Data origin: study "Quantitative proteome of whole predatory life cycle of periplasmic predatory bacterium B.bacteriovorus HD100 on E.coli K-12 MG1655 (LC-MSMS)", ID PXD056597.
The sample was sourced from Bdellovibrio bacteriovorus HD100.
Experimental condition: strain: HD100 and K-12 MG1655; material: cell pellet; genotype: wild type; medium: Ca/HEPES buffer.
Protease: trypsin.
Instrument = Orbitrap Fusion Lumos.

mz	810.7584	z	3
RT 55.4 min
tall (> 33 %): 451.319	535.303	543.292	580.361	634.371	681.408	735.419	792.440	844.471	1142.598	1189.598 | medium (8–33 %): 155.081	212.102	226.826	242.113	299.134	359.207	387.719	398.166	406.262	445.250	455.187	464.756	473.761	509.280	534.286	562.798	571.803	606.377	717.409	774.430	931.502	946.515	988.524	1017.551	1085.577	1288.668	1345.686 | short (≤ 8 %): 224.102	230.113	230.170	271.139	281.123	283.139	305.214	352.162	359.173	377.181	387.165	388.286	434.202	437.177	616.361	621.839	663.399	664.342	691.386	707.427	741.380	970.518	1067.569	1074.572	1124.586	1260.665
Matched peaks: 451.319: y1, 580.361: y2, 681.408: y3, 844.471: y4, 931.502: y5, 988.524: y6, 1085.577: y7, 543.292: y7(2+), 1142.598: y8, 571.803: y8(2+), 406.262: b1, 535.303: b2, 634.371: b3, 735.419: b4, 792.440: b5, 946.515: b7, 1017.551: b8, 1074.572: b9, 1189.598: b10, 1288.668: b11, 1345.686: b12, 663.399: y3-H2O, 970.518: y6-H2O, 1067.569: y7-H2O, 534.286: y7-H2O(2+), 1124.586: y8-H2O, 562.798: y8-H2O(2+), 616.361: b3-H2O, 717.409: b4-H2O, 774.430: b5-H2O, 606.377: a3, 707.427: a4, 1260.665: a11, 155.081: int GP, 212.102: int GPG, 224.102: int PGS-H2O, 242.113: int PGS, 283.139: int GPGA, 299.134: int GPGS, 398.166: int PGAGD, 305.214: intact tag
Suggested sequence: (tmtpro)-TEVTGPGAGDVGPGSYTEK(tmtpro)
Estimated probability: 0.99
Molecular formula: C93[13C]14H170N22[15N]4O37
Mass error: -1.5 ppm
Intensity explained: 85%
From protein: ABC-type organic solvent transporter, solute-binding periplasmic protein (Bd3120, Q6MIN3)
Residues: 330-348
Species: Bdellovibrio bacteriovorus
Neutral mass: 2429.253 Da
Order not fixed by the main ion series: P6-G7